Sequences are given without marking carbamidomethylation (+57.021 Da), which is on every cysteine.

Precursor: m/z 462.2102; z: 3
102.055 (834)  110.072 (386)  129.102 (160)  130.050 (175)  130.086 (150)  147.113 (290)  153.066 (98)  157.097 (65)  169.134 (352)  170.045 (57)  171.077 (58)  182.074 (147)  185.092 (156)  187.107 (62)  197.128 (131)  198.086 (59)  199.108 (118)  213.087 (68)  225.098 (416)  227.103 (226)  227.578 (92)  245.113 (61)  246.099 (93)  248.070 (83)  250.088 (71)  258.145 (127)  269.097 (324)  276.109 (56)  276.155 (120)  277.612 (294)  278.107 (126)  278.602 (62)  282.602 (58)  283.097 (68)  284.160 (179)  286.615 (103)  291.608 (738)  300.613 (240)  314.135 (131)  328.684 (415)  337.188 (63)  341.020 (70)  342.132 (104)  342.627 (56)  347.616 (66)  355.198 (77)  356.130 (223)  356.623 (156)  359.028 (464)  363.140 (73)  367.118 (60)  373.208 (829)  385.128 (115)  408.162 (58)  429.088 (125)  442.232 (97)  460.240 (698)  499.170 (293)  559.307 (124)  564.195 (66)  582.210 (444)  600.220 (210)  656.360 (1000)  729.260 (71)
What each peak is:
147.113: y1 +K
276.155: y2 +E
373.208: y3 +P
187.107: y3^2
460.240: y4 +S
559.307: y5 +V
656.360: y6 +P
328.684: y6^2
225.098: b2 +HS
385.128: b3 +C
499.170: b4 +N
250.088: b4^2
600.220: b5 +T
300.613: b5^2
729.260: b6 +E
129.102: y1-18
130.086: y1-17
258.145: y2-18
355.198: y3-18
442.232: y4-18
367.118: b3-18
582.210: b5-18
291.608: b5-18^2
356.130: b6-18^2
356.623: b6-17^2
157.097: SP-28 internal
169.134: PV-28 internal
185.092: SP internal
197.128: PV internal
199.108: EP-28 internal
227.103: EP internal
248.070: SC internal
284.160: PVS internal
314.135: SPE internal
102.055: immonium E
110.072: immonium H
Top hit: HSCNTEPVSPEK
Confidence: 0.99
Mods: only the fixed ones | Calculated monoisotopic mass: 1383.6089 Da | Matched intensity: 76% | Cleavages seen: 10 of 11 | Protein's organism: Salmo salar | Precursor neutral mass: 1383.609 Da

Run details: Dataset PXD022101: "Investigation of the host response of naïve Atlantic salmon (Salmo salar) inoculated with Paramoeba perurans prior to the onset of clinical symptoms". The sample material stems from Salmo salar. Experimental condition: material: blood serum. The digesting enzyme was trypsin. Mass spectrometer: Q Exactive. Fragmentation method: HCD.